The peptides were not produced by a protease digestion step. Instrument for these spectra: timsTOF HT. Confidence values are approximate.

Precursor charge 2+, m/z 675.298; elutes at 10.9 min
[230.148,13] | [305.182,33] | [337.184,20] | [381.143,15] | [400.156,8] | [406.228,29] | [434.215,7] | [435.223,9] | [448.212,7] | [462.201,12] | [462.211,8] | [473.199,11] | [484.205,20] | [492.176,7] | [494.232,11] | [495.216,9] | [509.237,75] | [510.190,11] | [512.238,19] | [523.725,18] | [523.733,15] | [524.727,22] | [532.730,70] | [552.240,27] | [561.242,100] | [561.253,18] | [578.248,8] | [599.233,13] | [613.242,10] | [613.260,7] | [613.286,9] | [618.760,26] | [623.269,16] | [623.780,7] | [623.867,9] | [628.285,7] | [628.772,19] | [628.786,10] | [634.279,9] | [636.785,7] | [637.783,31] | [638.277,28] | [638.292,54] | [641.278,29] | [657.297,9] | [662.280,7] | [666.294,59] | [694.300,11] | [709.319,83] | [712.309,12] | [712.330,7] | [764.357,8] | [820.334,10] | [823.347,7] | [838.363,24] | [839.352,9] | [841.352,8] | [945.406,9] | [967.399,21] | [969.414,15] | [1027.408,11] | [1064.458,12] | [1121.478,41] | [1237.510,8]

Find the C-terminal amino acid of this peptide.
Residue: glycine (G).

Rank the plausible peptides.
LDGPEEAECTKTG [firm]

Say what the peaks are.
y11++	561.242
y7+	709.319
y5+	509.237
y10++	532.730
precursor-H2O++	666.294
y11+	1121.478
y3+	305.182
b12++	637.783
y4+	406.228
b6+	641.278
y6+	638.277
y11-H2O++	552.240
y12++	618.760
y8+	838.363
y9+	967.399
y9++	484.205
b5+	512.238
b12-H2O++	628.772
y10-H2O++	523.725
b6-H2O+	623.269
int TK	230.148
int ECTK	462.201
b7+	712.309
y10+	1064.458
b7-H2O+	694.300
b5-H2O+	494.232
b10-H2O+	1027.408
a6+	613.286
b8+	841.352
b11-H2O++	578.248
b8-H2O+	823.347

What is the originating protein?
Beta-2-glycoprotein 1 (Apoh, Q01339), residues 240 to 252; number of other genes with the same peptide: 1.